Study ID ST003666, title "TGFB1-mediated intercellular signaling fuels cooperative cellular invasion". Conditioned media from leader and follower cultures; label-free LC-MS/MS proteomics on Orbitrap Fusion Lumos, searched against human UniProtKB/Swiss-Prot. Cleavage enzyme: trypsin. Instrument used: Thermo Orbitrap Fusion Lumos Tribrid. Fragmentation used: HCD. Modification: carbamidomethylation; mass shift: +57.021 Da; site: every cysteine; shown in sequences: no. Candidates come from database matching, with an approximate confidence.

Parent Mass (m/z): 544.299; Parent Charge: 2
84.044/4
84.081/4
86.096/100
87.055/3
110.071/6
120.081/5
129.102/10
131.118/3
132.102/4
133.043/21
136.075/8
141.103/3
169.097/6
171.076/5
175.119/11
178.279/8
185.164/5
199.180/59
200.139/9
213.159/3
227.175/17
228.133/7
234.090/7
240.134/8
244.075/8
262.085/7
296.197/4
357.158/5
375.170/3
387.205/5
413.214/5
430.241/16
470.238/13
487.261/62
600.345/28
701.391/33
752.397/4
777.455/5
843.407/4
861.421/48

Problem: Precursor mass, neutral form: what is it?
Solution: Subtract 1.00728 from the m/z and multiply the result by 2: 1086.583 Da.

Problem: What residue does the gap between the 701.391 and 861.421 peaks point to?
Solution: Measured gap 160.030 versus residue mass 160.031: a match to cysteine (C) with carbamidomethylation.

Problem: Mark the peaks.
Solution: Imm-L/I 86.096; y5 487.261; a2 199.180; y8 861.421; y7 701.391; y6 600.345; Imm-C(cam) 133.043; b2 227.175; y4 430.241; b4-18 470.238; y1 175.119; int CT-18 244.075; int CT-28 234.090; int CT 262.085; int PA 169.097; b3 387.205; int ICT-18 357.158; y4-17 413.214; y8-18 843.407; int ICT 375.170; int PA-28 141.103

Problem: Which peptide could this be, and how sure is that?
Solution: IICTIGPASR
Confidence in the match: near certain, 99%

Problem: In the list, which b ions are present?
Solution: b2 and b3.

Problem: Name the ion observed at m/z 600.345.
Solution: The peak at m/z 600.345 belongs to y6, i.e. the last 6 residues (IGPASR), charge 1+.

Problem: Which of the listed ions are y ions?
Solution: y1, y4, y5, y6, y7 and y8.

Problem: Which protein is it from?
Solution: Pyruvate kinase PKM (PKM, P14618), residues 47 to 56.